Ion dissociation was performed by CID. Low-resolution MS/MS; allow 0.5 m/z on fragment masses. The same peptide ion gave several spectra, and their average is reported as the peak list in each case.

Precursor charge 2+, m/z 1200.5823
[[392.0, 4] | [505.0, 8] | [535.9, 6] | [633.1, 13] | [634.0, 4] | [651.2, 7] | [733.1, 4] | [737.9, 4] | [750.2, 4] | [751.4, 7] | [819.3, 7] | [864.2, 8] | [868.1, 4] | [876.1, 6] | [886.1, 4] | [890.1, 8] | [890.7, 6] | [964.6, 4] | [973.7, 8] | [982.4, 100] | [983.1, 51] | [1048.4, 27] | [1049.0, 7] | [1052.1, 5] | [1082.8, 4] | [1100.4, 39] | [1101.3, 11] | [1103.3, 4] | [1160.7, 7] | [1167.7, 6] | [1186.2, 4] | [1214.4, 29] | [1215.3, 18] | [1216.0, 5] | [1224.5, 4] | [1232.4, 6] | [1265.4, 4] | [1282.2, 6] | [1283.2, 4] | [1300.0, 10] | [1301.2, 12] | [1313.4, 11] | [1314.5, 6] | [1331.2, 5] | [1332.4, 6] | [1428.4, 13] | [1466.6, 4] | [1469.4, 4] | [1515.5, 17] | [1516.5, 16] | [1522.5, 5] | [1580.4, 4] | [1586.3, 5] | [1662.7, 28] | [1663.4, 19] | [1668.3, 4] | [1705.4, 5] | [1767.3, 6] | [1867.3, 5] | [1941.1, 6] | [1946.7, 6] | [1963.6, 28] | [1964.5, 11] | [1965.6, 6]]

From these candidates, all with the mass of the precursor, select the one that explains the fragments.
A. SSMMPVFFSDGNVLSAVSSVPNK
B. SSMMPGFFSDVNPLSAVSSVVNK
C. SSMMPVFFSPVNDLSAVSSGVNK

B
Matched ions (b and y): 8 for A, 15 for B and 5 for C.

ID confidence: almost certain, 99%
Labelled peaks: y19^2+ at 982.4, y11 at 1100.4, y12 at 1214.4, y16 at 1662.7, y19 at 1963.6, y20^2+ at 1048.4, y12 M+1 at 1215.3, y15 at 1515.5, y15 M+1 at 1516.5, y6 at 633.1, y14 at 1428.4, y19 M+1 at 1964.5, y11 M+1 at 1101.3, y13 at 1313.4, y9 at 890.1, y19-H2O^2+ or y19-NH3^2+ at 973.7, y13 M+1 at 1314.5, y19-NH3 at 1946.7, b12-H2O at 1282.2, y6 M+1 at 634.0, b16 at 1668.3, b8-NH3 at 868.1, b7 at 737.9, b11 at 1186.2, b15-NH3 at 1580.4